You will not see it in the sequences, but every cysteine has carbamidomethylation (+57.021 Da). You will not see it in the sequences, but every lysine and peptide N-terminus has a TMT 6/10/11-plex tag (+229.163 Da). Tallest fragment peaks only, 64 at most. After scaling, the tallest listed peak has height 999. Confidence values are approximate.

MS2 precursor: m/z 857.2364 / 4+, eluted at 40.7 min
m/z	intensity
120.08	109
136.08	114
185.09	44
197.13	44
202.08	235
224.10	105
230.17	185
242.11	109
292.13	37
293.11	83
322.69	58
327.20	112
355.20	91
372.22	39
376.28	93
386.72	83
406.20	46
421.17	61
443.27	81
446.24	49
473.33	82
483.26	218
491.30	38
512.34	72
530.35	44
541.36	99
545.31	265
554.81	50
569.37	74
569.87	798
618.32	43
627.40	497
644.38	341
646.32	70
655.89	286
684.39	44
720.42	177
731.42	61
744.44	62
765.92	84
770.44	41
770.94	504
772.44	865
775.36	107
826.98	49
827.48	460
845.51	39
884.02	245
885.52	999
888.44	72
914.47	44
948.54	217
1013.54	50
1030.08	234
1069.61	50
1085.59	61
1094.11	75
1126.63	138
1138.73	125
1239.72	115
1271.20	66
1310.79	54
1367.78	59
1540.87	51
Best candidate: ESVVQLPSGLQYEIITEGDGPKPGPK
Reliability: very strong
Modifications: only the fixed ones
Elemental formula: C146[13C]12H256N33[15N]3O47
Monoisotopic mass: 3424.9062 Da
Precursor mass error: +3.0 ppm
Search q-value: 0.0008
Neutral mass: 3424.916 Da
Order taken from the database: E1-S2, P7-S8, G18-D19, P21-K22
Fragment matches:
immonium Y: 136.08
int. PS: 185.09
int. PSG-H2O: 224.10
cleaved tag: 230.17
int. PSG: 242.11
int. QY: 292.13
int. YE: 293.11
int. VVQ: 327.20
int. LPSG: 355.20
y(1): 376.28
int. YEI: 406.20
int. QYE: 421.17
b(2): 446.24
y(2): 473.33
int. PSGLQ: 483.26
y(3)-H2O: 512.34
y(3): 530.35
y(6)^2: 541.36
b(3): 545.31
y(7)^2: 569.87
y(4): 627.40
b(4): 644.38
int. PSGLQY: 646.32
y(9)^2: 655.89
y(10)^2: 720.42
a(5): 744.44
y(11)^2: 770.94
b(5): 772.44
y(12)^2: 827.48
y(13)^2: 884.02
b(6): 885.52
y(14)^2: 948.54
y(15)^2: 1030.08
b(8): 1069.61
y(16)-NH3^2: 1085.59
y(16)^2: 1094.11
b(9): 1126.63
y(7): 1138.73
b(10): 1239.72
y(20)^2: 1271.20
y(9): 1310.79
b(11): 1367.78
y(11): 1540.87

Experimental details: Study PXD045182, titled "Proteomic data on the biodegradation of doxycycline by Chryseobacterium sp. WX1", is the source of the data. Organism(s): Chryseobacterium sp. P567. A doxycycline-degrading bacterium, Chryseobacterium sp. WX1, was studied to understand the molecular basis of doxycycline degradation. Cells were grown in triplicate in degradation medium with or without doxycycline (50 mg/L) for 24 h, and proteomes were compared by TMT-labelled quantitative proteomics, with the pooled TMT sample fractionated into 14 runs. Sample conditions: strain: WX1; material: cells; time: 24 h; medium: doxycycline degradation medium. The proteins were cleaved with trypsin. Run on Orbitrap Exploris 480, fragmented with HCD.